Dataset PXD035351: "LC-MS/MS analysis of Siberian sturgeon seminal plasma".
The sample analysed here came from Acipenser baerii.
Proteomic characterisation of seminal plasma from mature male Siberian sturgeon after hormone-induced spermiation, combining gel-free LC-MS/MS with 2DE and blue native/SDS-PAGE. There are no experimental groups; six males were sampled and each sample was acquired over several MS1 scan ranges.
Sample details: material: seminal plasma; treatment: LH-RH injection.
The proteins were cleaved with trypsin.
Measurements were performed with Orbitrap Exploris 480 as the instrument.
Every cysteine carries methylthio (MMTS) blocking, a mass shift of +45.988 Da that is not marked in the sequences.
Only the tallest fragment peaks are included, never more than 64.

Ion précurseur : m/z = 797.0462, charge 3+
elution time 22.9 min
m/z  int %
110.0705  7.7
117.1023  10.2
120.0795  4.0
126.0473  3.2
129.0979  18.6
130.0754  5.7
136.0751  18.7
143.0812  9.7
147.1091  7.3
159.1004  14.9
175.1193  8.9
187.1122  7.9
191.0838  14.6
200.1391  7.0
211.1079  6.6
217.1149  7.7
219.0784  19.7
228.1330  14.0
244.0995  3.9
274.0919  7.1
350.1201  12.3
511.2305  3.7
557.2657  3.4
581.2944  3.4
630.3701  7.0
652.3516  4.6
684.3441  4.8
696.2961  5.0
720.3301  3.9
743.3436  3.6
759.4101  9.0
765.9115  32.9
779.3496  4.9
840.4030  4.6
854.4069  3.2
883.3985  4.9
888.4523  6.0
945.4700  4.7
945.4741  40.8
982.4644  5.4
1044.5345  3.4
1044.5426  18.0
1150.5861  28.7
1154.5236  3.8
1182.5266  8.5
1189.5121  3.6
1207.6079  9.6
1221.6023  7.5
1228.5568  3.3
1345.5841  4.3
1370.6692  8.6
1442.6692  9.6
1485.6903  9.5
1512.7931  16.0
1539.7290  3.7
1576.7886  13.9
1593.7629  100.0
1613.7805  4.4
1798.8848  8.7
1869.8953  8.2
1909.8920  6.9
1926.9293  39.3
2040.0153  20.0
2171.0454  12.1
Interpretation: SMMIGAGQKDYYVGEEAQQKR (very strong, 99%)
Monoisotopic mass: 2388.1202 Da
Explained intensity: 42%
Bonds covered: 15 of 20
Precursor neutral mass: 2388.117 Da
Order not shown by the fragments: S1-M2, G7-Q8, A17-K20
Annotated peaks: y1 +R 175.1193, y5 630.3701, y6 +E 759.4101, y7 +E 888.4523, y8 +G 945.4741, y9 +V 1044.5426, y10 +Y 1207.6079, y11 +Y 1370.6692, y12 +D 1485.6903, y12++ 743.3436, y13 +K 1613.7805, y15 +GQ 1798.8848, y16 +A 1869.8953, y17 +G 1926.9293, y18 +I 2040.0153, y19 +M 2171.0454, b2 +SM 219.0784, b3 +M 350.1201, b11 1182.5266, b12 +Y 1345.5841, y17-NH3 1909.8920, a2 191.0838, imm(Y) 136.0751